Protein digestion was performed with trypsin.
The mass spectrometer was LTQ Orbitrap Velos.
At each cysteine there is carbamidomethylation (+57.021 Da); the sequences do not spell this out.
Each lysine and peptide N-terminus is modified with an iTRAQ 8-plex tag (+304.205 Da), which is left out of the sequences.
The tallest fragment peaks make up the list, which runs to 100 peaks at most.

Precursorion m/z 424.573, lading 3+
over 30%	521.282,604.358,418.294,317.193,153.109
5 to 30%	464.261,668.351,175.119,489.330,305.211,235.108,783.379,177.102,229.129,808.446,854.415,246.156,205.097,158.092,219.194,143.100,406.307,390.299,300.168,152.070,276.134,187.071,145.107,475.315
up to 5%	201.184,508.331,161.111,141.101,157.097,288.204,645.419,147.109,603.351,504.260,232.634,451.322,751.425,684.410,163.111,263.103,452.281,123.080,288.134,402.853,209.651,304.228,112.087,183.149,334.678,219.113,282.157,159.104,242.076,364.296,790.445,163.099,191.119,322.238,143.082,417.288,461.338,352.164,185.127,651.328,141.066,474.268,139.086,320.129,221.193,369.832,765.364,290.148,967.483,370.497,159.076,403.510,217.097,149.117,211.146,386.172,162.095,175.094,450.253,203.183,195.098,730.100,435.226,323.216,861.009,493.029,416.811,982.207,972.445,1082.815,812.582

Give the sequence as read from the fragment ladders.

The precursor ion (m/z 424.573, charge 3+) has a neutral mass of 1270.697 Da.

Stepping through the y ions from the C-terminus, beginning from water plus a proton (19.018):
y1 175.119: +156.101 = R
y2 246.156: +71.037 = A
y3 317.193: +71.037 = A
y4 464.261: +147.068 = F
y5 521.282: +57.021 = G
y6 668.351: +147.069 = F
y7 783.379: +115.028 = D
y8 854.415: +71.036 = A
What remains between the final y ion and the whole peptide (MH+)? 417.29 = L/I with the terminal +304.21

b series, read from the N-terminus, starting from a proton (1.007):
b1 418.294: +417.287 = L/I with the terminal +304.21
b2 489.330: +71.036 = A
b3 604.358: +115.028 = D
b4 751.425: +147.067 = F
b5 808.446: +57.021 = G

Calculated mass 1270.698 Da; matched peptide LADFGFAAR. The mass differences alone cannot distinguish L from I.

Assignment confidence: near certain, 99%
What each peak is: 175.119 is y1 +R; 246.156 is y2 +A; 317.193 is y3 +A; 464.261 is y4 +F; 232.634 is y4(2+); 521.282 is y5 +G; 668.351 is y6 +F; 334.678 is y6(2+); 783.379 is y7 +D; 854.415 is y8 +A; 418.294 is b1 +L; 489.330 is b2 +A; 604.358 is b3 +D; 751.425 is b4 +F; 808.446 is b5 +G; 158.092 is y1-NH3; 229.129 is y2-NH3; 300.168 is y3-NH3; 504.260 is y5-NH3; 651.328 is y6-NH3; 765.364 is y7-H2O; 790.445 is b5-H2O; 390.299 is a1; 461.338 is a2; 143.082 is internal AA; 159.076 is internal AD-CO; 177.102 is internal FG-CO; 187.071 is internal AD; 191.119 is internal FA-CO; 205.097 is internal FG; 219.113 is internal FA; 235.108 is internal DF-CO; 263.103 is internal DF; 276.134 is internal GFA; 290.148 is internal FAA; 352.164 is internal FGF; 112.087 is imm R-NH3; 305.211 is intact tag